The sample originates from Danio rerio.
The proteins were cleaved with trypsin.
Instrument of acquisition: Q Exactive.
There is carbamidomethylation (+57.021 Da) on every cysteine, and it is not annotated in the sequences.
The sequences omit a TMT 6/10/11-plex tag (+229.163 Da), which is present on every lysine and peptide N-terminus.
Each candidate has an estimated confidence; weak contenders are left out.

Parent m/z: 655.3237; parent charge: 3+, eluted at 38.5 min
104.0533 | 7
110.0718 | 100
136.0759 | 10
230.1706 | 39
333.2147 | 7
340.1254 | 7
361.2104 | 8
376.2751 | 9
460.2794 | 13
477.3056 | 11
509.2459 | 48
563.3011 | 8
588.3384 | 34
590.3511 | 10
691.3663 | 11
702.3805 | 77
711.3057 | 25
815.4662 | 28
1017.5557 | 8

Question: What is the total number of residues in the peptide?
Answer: 15 residues.

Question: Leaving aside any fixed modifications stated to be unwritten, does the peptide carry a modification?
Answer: No reportable modification.

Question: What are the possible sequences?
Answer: MVQNLMAVHSDYGNR [confident]

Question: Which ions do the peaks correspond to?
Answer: 509.2459 (y4), 711.3057 (y6), 361.2104 (b1), 460.2794 (b2), 588.3384 (b3), 702.3805 (b4), 815.4662 (b5), 333.2147 (a1), 340.1254 (internal-HSD), 104.0533 (Imm-M), 110.0718 (Imm-H), 136.0759 (Imm-Y), 230.1706 (whole tag)